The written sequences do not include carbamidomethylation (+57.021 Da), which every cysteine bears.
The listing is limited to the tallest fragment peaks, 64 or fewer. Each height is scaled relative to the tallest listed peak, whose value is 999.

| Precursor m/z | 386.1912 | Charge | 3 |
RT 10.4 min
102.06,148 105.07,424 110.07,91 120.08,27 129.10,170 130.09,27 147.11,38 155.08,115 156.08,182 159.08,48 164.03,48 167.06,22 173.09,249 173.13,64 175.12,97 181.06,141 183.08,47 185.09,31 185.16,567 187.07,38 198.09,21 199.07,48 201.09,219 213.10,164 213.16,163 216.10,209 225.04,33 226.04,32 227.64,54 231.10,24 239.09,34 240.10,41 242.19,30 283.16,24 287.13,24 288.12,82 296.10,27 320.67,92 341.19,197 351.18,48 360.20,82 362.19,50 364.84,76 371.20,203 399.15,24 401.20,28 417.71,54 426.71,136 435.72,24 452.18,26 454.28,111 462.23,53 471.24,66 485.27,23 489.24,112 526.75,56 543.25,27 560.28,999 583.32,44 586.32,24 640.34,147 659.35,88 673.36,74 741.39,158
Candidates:
* SQAETGEIKGH (99%)
Modifications: none
Theoretical neutral mass: 1155.5520 Da
Mass error: -0.2 ppm
Intensity explained: 36%
Cleavages seen: 9 of 10
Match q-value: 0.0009
Protein: Ribulose bisphosphate carboxylase large chain (rbcL, P06292)
Position in protein: 228-238
Observed mass: 1155.552 Da
Fragment assignments:
b2: 216.10
y7(2+): 371.20
y3: 341.19
y1: 156.08
y2: 213.10
y7: 741.39
Imm-E: 102.06
y6: 640.34
y8-18(2+): 426.71
y4: 454.28
y6(2+): 320.67
Imm-H: 110.07
int(ETG): 288.12
y9(2+): 471.24
y10-17(2+): 526.75
y4(2+): 227.64
y9-18(2+): 462.23
y7-18(2+): 362.19
b2-17: 199.07
y5: 583.32
int(TGEI): 401.20
b4-17: 399.15
b3: 287.13
y8(2+): 435.72
y5-18(2+): 283.16
b2-18: 198.09

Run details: The sample comes from Marchantia polymorpha. Experimental condition: run type: fraction series; material: thallus with rhizoids; pooled conditions: Tak-1, Tak-2, Mpfer-1, Mpmri-1; extract: strong cation exchange fractionation; fraction: SCX fraction 6. Protease for the digest: trypsin. Note that the data were acquired on Q Exactive Plus with HCD fragmentation.